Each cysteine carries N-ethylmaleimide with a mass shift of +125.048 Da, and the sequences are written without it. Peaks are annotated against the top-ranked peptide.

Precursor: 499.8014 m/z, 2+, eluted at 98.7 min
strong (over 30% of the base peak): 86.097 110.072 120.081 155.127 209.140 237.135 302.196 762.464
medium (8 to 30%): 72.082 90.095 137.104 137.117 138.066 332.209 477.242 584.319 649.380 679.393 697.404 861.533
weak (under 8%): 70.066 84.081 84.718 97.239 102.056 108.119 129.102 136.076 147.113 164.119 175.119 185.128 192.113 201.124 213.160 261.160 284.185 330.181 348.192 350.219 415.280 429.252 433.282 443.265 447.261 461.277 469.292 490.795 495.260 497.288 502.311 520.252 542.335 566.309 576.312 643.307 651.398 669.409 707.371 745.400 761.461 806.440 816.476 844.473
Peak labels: 155.127 [y_1 +K[Label:13C(6)15N(2)]]; 302.196 [y_2 +F]; 415.280 [y_3 +L]; 502.311 [y_4 +S]; 649.380 [y_5 +F]; 762.464 [y_6 +L]; 861.533 [y_7 +V]; 237.135 [b_2 +HV]; 350.219 [b_3 +L]; 497.288 [b_4 +F]; 584.319 [b_5 +S]; 697.404 [b_6 +L]; 844.473 [b_7 +F]; 137.117 [y_1-H2O]; 284.185 [y_2-H2O]; 332.209 [b_3-H2O]; 566.309 [b_5-H2O]; 679.393 [b_6-H2O]; 209.140 [a_2]; 469.292 [a_4]; 669.409 [a_6]; 816.476 [a_7]; 490.795 [precursor-H2O^2]; 201.124 [int. SL]; 213.160 [int. VL]; 261.160 [int. LF]; 330.181 [int. LFS-H2O]; 348.192 [int. LFS]; 447.261 [int. VLFS]; 461.277 [int. LFSL]; 495.260 [int. FSLF]; 72.082 [immonium V]; 86.097 [immonium L/I]; 110.072 [immonium H]; 120.081 [immonium F]
Ranking:
1) HVLFSLFK[Label:13C(6)15N(2)] (prob. 99%)
Modified residues: a heavy SILAC label on K8; Elemental formula: C44[13C]6H75N9[15N]2O10; Precursor mass error: +4.2 ppm; Matched intensity: 85%; Cleavages seen: 7 of 7; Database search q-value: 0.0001; Protein match: Tyrosine--tRNA ligase (TyrRS, Q9VV60); Position in protein: 265-272; Species: Drosophila melanogaster; Residues the ladder does not order: none

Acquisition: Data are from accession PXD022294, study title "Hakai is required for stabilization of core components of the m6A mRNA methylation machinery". The sample was taken from Drosophila melanogaster. Conditions of this sample: strain: S2R+; material: cells; silac mix: Hakai knockdown (heavy) vs lacZ control knockdown (light), forward. Proteolytic enzyme: trypsin. The instrument in this experiment was Q Exactive Plus; ions were fragmented by HCD.